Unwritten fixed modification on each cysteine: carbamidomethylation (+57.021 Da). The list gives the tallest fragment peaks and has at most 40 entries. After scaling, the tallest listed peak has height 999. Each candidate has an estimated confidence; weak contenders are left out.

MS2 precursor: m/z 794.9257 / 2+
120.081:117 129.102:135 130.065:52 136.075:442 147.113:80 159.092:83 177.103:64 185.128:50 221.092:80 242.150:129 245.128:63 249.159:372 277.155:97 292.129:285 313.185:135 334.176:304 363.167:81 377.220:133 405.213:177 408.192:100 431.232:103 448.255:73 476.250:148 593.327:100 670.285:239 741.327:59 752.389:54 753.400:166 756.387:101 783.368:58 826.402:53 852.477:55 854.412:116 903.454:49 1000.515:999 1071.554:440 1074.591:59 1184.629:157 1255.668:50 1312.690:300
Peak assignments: y8 = 1000.515, imm Y = 136.075, y9 = 1071.554, a2 = 249.159, b3 = 334.176, y12 = 1312.690, internal YGA = 292.129, internal PFYFD = 670.285, b4 = 405.213, y10 = 1184.629, internal GALA = 313.185, y1-H2O = 129.102, a4 = 377.220, internal GAL = 242.150, imm F = 120.081, y6 = 756.387, y5 = 593.327, internal PFY = 408.192, b2 = 277.155, internal YG = 221.092, y1 = 147.113, internal PF = 245.128, internal PFYFDL = 783.368, internal AL = 185.128, y11 = 1255.668, y7 = 903.454
Candidate: IYGALAPFYFDLAK
Confidence in the match: secure
Molecular formula: C80H113N15O19
Share of listed intensity explained: 82%
Bonds covered: 9 of 13
Source protein: F-box domain-containing protein (SMACR_02533, A0A8S8ZLJ6)
Organism: Sordaria macrospora
Residues whose order the peaks leave open: I1-Y2, F10-A13

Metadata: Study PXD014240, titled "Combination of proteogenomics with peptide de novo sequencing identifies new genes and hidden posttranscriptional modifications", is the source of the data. organism=Sordaria macrospora. Recorded for this sample: strain: R19027 (wild type); genotype: wild type; genome: PRJNA391581; material: mycelium; time: 7 days; medium: BMM liquid medium; method: trypsin digestion, pH 8. The protease used was trypsin.